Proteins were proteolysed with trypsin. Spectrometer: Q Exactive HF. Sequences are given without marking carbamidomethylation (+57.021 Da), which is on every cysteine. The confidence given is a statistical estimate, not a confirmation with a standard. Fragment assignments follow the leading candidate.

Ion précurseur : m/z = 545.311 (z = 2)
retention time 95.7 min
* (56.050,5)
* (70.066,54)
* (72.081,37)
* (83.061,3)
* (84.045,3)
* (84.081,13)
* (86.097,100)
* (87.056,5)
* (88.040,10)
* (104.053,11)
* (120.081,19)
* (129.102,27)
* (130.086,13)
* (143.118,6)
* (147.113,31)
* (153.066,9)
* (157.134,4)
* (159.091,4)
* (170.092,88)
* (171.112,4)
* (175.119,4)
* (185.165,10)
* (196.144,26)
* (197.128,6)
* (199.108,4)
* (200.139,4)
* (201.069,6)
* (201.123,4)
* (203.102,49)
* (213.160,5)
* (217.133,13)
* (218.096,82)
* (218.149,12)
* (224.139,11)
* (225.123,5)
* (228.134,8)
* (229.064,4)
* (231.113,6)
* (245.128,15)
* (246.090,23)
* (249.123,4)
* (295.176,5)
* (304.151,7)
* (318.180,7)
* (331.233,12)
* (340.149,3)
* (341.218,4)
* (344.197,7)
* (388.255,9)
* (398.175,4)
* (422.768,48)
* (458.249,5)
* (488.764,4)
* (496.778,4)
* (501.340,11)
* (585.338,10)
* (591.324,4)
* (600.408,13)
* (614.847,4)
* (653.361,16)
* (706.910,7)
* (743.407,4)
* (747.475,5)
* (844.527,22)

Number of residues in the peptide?
10 residues long.

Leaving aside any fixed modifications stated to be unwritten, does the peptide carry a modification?
None to report.

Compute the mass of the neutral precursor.
First m/z − 1.00728, then × 2: 1088.607 Da.

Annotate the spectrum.
147.113 -> y1+ | 331.233 -> y3+ | 388.255 -> y4+ | 501.340 -> y5+ | 600.408 -> y6+ | 747.475 -> y7+ | 844.527 -> y8+ | 422.768 -> y8++ | 246.090 -> b2+ | 129.102 -> y1-H2O+ | 130.086 -> y1-NH3+ | 229.064 -> b2-NH3+ | 87.056 -> a1+ | 218.096 -> a2+ | 143.118 -> internal-LG-CO | 171.112 -> internal-LG | 185.165 -> internal-VL-CO | 213.160 -> internal-VL | 217.133 -> internal-PF-CO | 245.128 -> internal-PF | 341.218 -> internal-VLGA | 344.197 -> internal-PFV | 585.338 -> internal-PFVLGA | 70.066 -> P immonium | 72.081 -> V immonium | 84.081 -> K-NH3 immonium | 86.097 -> L/I immonium | 104.053 -> M immonium | 120.081 -> F immonium

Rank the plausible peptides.
NMPFVLGAIK
ID confidence: highly likely
Other possibilities: NMPFVLGIAK (less likely)
The order of two neighbouring residues is in doubt.

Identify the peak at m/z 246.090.
Peak m/z 246.090 -> b2+: the first 2 residues (NM), charge 1+.